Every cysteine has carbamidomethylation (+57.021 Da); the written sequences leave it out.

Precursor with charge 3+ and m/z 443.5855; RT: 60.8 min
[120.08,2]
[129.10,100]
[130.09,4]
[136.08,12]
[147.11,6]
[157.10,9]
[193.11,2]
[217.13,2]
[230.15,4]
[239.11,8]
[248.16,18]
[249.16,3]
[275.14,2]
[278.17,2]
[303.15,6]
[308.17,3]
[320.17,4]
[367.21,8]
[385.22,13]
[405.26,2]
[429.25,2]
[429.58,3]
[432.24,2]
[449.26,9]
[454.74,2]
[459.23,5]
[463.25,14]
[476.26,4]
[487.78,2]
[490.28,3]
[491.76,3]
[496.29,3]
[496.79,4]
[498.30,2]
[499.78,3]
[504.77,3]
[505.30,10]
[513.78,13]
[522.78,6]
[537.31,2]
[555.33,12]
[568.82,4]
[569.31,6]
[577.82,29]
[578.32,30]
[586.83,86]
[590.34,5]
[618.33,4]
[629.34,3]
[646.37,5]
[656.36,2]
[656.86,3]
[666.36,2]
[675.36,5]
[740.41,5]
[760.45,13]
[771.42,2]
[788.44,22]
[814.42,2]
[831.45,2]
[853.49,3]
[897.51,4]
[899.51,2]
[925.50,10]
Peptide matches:
1. [+43.0058]-IYRIGQGIHTK	90%
Mods: carbamylation on the N-terminus
Monoisotopic mass: 1327.7361 Da
Order not fixed by the main ion series: none
Peak identities:
147.11	y1
248.16	y2
385.22	y3
193.11	y3(2+)
498.30	y4
555.33	y5
278.17	y5(2+)
740.41	y7
853.49	y8
505.30	y9(2+)
586.83	y10(2+)
157.10	b1
476.26	b3
646.37	b5
831.45	b7
130.09	y1-NH3
230.15	y2-H2O
367.21	y3-H2O
537.31	y5-H2O
666.36	y6-NH3
496.29	y9-H2O(2+)
496.79	y9-NH3(2+)
577.82	y10-H2O(2+)
578.32	y10-NH3(2+)
459.23	b3-NH3
629.34	b5-NH3
814.42	b7-NH3
129.10	a1
239.11	internal-HT
308.17	internal-GIH
320.17	internal-YR
490.28	internal-YRIG
136.08	Y immonium

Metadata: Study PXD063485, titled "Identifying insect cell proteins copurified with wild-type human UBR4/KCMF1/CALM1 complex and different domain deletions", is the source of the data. The sample under study is from Trichoplusia ni. The sample: strain: High Five cells; material: purified recombinant human UBR4/KCMF1/CALM1 complex with copurified insect proteins; extract: HisTrap affinity and size-exclusion purification. Proteolytic enzyme: trypsin. Which instrument and fragmentation? Orbitrap Exploris 480 and HCD.